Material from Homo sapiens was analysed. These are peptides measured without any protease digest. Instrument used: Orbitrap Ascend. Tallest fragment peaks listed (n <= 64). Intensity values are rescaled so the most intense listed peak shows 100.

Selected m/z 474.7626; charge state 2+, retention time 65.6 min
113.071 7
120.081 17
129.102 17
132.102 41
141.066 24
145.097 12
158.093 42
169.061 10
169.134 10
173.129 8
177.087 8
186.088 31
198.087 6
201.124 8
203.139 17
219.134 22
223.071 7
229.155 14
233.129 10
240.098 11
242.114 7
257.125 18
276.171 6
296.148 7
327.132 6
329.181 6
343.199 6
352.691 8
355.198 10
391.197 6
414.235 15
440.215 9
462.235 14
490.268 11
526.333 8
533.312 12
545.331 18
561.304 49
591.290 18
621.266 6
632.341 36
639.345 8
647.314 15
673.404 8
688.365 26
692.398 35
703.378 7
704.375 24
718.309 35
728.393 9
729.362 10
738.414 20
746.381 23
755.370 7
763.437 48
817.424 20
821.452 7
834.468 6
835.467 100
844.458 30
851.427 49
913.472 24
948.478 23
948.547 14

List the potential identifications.
- NAAFKDVAL, confident, 99%

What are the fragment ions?
y1 at 132.102, y2 at 203.139, y5 at 545.331, y6 at 692.398, y7 at 763.437, y8 at 834.468, b2 at 186.088, b3 at 257.125, b6 at 647.314, b7 at 746.381, b8 at 817.424, b2-17 at 169.061, b3-17 at 240.098, b7-17 at 729.362, a2 at 158.093, int. KDV at 343.199, int. FKD at 391.197, int. KDVA at 414.235, int. AFKD at 462.235, int. FKDV at 490.268, imm(F) at 120.081

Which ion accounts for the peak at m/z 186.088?
The m/z 186.088 peak is b2, meaning the first 2 residues (NA), charge 1+.

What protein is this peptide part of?
Torsin-1A-interacting protein 1 (TOR1AIP1, Q5JTV8), residues 500 to 508; the same sequence is also encoded elsewhere (other genes: 1).

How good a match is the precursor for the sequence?
Using the theoretical m/z of 474.7611, one obtains an error of +3.2 ppm.